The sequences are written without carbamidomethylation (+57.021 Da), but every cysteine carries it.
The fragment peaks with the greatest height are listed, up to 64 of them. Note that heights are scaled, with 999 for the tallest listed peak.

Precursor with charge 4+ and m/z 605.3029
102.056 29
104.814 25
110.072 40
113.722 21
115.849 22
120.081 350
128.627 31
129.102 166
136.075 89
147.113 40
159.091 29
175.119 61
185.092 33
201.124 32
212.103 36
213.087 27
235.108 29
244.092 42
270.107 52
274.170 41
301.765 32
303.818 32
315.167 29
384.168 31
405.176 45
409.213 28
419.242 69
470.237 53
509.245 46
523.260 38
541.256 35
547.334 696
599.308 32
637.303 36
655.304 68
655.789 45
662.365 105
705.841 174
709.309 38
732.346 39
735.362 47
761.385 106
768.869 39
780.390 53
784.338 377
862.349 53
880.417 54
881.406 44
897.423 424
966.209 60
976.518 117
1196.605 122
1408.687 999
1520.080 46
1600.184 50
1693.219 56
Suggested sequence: KDAPENEIIPDGYNSLDPFRK, 99%
Monoisotopic mass: 2417.1863 Da
Matched intensity: 76%
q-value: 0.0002
Protein's organism: Drosophila melanogaster
Measured neutral mass: 2417.182 Da
Annotation:
ion	m/z
y(1)	147.113
y(4)	547.334
y(4)++	274.170
y(5)	662.365
y(8)	976.518
y(10)	1196.605
y(12)	1408.687
y(12)+++	470.237
y(13)++	761.385
b(3)	315.167
b(5)	541.256
b(6)	655.304
b(7)	784.338
b(8)	897.423
y(1)-H2O	129.102
b(5)-H2O	523.260
b(6)-H2O	637.303
b(7)-NH3++	384.168
b(8)-NH3	880.417
int(PD-CO)	185.092
int(SL)	201.124
int(PD)	213.087
int(EN)	244.092
int(PDG)	270.107
Imm-E	102.056
Imm-F	120.081
Imm-Y	136.075

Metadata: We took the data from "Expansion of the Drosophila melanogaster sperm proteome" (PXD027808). The sample analysed here came from Drosophila melanogaster. Recorded for this sample: strain: w1118; material: sperm from seminal vesicles; time: 7 days old; medium: cornmeal medium. Enzyme used for proteolysis: trypsin. MS instrument: Q Exactive.